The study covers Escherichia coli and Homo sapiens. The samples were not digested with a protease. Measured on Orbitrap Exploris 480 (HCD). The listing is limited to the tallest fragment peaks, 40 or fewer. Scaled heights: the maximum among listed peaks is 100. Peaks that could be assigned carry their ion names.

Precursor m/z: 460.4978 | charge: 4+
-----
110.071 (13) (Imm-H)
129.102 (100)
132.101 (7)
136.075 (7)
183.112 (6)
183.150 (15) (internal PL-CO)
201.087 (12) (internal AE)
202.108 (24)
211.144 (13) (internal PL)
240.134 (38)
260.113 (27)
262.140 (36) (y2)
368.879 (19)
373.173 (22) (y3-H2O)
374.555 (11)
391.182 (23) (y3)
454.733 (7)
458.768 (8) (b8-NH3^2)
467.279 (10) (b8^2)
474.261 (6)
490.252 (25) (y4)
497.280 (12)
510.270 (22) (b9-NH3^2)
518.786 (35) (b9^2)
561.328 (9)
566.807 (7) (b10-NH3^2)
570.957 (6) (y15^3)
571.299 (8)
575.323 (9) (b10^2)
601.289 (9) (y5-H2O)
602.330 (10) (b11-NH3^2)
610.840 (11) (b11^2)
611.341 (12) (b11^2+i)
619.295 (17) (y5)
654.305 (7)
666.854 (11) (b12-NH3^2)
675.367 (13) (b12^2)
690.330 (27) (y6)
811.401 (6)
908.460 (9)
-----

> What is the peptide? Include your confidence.
KPLLEKSHCIAEVEKD
P(correct): 99%

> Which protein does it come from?
Albumin (ALB, P02769, Bos taurus), residues 304 to 319.

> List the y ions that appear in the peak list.
y2, y3, y4, y5, y6 and y15.

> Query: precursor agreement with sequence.
Since the calculated m/z is 460.4975, the error works out to +0.7 ppm.

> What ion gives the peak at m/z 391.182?
Ion y3 is the peak at m/z 391.182: the last 3 residues (EKD), charge 1+.